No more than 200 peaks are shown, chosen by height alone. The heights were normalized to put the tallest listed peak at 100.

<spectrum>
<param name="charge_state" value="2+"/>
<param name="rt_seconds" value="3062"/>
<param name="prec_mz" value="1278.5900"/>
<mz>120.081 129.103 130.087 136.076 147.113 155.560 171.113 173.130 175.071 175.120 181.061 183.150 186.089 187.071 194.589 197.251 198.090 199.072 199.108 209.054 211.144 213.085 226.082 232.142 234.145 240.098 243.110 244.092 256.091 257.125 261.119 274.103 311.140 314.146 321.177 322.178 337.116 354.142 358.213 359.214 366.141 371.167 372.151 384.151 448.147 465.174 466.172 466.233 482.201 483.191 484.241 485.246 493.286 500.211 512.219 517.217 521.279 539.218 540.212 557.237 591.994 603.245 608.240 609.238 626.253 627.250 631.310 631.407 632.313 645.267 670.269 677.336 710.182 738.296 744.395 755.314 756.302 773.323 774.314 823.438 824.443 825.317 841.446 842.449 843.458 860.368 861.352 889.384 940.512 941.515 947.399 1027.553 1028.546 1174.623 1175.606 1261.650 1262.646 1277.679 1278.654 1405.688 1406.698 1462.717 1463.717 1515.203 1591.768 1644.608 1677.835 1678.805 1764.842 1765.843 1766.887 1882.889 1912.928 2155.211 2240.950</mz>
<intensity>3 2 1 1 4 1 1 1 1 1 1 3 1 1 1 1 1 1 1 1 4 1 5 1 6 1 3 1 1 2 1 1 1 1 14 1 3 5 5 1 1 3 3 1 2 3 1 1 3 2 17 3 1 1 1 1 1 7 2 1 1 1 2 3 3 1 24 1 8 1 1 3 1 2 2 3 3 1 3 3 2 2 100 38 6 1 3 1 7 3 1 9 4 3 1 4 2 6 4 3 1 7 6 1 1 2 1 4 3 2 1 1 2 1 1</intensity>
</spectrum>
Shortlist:
1) ENQQGSFSSQGGSSFSVPIFYSSK selected as M+1 (90%)
PTMs: none
Elemental formula: C112H163N29O40
Monoisotopic mass: 2554.1612 Da
Share of listed intensity explained: 80%
Protein match: Complement component C6 (C6, P13671)
Location: 265-288
Protein's organism: Homo sapiens
Order not shown by the fragments: E1-N2, S6-F7, S9-Q10, G12-S13
Fragment ions: 147.113 is y1, 234.145 is y2, 321.177 is y3, 484.241 is y4, 631.310 is y5, 744.395 is y6, 841.446 is y7, 940.512 is y8, 1027.553 is y9, 1174.623 is y10, 1261.650 is y11, 1405.688 is y13, 1462.717 is y14, 1677.835 is y16, 1764.842 is y17, 244.092 is b2, 372.151 is b3, 500.211 is b4, 557.237 is b5, 129.103 is y1-H2O, 130.087 is y1-NH3, 466.233 is y4-H2O, 823.438 is y7-H2O, 226.082 is b2-H2O, 354.142 is b3-H2O, 482.201 is b4-H2O, 483.191 is b4-NH3, 539.218 is b5-H2O, 540.212 is b5-NH3, 626.253 is b6-H2O, 773.323 is b7-H2O, 774.314 is b7-NH3, 947.399 is b9-H2O, 175.071 is int(SS), 183.150 is int(PI-CO), 186.089 is int(QG), 211.144 is int(PI), 243.110 is int(NQ), 257.125 is int(QQ), 311.140 is int(FY), 314.146 is int(QQG), 358.213 is int(PIF), 371.167 is int(NQQ), 521.279 is int(PIFY), 120.081 is imm. F, 136.076 is imm. Y, 322.178 is y3+i, 359.214 is int(PIF)+i, 485.246 is y4+i, 632.313 is y5+i, 824.443 is y7-H2O+i, 842.449 is y7+i, 843.458 is y7+2i, 941.515 is y8+i, 1262.646 is y11+i, 1406.698 is y13+i, 1463.717 is y14+i, 1765.843 is y17+i

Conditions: The sample derives from Homo sapiens. Fragmented by HCD.